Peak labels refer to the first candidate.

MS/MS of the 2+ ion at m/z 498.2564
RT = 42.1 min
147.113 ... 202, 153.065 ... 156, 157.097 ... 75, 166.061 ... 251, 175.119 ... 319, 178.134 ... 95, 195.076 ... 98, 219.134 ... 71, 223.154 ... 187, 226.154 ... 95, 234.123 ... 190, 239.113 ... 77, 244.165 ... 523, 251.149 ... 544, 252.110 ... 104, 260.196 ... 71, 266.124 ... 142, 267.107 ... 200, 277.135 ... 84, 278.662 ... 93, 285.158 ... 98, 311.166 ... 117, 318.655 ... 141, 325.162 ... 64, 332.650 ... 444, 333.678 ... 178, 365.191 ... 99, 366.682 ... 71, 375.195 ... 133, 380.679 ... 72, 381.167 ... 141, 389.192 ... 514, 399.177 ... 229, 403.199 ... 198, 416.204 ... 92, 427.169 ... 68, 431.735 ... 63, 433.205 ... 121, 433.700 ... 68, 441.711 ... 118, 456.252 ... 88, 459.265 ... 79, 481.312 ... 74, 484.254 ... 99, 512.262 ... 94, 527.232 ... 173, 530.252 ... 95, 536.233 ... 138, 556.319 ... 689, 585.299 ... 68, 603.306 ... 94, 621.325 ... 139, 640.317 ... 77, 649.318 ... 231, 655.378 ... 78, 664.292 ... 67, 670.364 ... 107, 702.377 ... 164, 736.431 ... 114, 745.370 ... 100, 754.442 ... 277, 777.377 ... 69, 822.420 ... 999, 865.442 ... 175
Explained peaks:
y2 +LS 219.134
y4 +HQ 484.254
y7²⁺ +HNF 441.711
b2 +LH 251.149
b3 +N 365.191
b4 +F 512.262
b5 +H 649.318
b5²⁺ 325.162
b6 +Q 777.377
b6²⁺ 389.192
y7-NH3²⁺ 433.205
b6-NH3²⁺ 380.679
a2 223.154
a5 621.325
internal HNF 399.177
internal NFHQ 527.232
internal HNFH 536.233
ID: LHNFHQLS
Estimated probability: 95%
Chemical formula: C45H66N14O12
Mass error: -0.2 ppm
Explained intensity: 27%
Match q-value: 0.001
Neutral mass: 994.498 Da
Residues the ladder does not order: L7-S8

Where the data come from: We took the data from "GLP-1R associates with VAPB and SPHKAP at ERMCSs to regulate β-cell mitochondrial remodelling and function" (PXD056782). The sample comes from Rattus norvegicus. Recorded for this sample: material: beta cell line (insulinoma cells); extract: anti-FLAG co-immunoprecipitate, on-bead tryptic digest. The proteins underwent trypsin digestion. Note that the data were acquired on Q Exactive with HCD fragmentation.